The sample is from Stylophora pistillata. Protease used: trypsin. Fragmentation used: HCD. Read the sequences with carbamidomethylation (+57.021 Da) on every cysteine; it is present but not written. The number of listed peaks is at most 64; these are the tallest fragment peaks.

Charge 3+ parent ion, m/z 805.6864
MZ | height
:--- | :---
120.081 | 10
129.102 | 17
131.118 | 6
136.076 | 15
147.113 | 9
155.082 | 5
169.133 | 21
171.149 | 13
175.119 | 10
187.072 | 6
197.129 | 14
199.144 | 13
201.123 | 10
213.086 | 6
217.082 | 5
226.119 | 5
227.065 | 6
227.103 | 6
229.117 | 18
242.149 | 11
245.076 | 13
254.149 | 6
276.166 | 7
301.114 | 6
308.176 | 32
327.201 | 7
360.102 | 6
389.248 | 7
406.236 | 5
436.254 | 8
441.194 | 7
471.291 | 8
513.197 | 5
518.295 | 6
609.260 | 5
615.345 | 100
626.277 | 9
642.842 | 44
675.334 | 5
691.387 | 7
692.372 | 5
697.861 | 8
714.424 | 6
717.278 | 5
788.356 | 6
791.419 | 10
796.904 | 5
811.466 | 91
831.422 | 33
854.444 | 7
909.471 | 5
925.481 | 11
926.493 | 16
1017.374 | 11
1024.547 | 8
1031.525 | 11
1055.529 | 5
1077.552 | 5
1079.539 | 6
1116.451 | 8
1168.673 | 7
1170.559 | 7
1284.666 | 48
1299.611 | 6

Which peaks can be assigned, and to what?
- 175.119: y1 +R
- 276.166: y2 +T
- 389.248: y3 +I
- 518.295: y4 +E
- 615.345: y5 +P
- 308.176: y5^2
- 811.466: y7 +PV
- 406.236: y7^2
- 926.493: y8 +D
- 1055.529: y9 +E
- 1170.559: y10 +D
- 1299.611: y11 +E
- 187.072: b2 +AD
- 301.114: b3 +N
- 513.197: b5 +PD
- 626.277: b6 +L
- 1017.374: b9 +DM(+15.99)E
- 1116.451: b10 +V
- 909.471: y8-NH3
- 169.133: int PV-CO
- 197.129: int PV
- 201.123: int DL-CO
- 213.086: int PD
- 217.082: int ED-CO
- 227.065: int ED-H2O
- 227.103: int PE
- 229.117: int DL
- 245.076: int ED
- 360.102: int DED
- 441.194: int PDLD
- 717.278: int PDLDM(+15.99)E

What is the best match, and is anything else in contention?
ADNPDLDM(+15.99)EVEDEDPVPEITR
How sure: near certain, 99%
Other possibilities: none found

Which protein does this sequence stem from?
vesicle-fusing ATPase (TER94, A0A2B4S5U9), residues 709 to 729.

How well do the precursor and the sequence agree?
Referenced to the computed m/z of 805.6883, the error is -2.4 ppm.

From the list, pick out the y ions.
y1, y2, y3, y4, y5, y7, y8, y9, y10 and y11.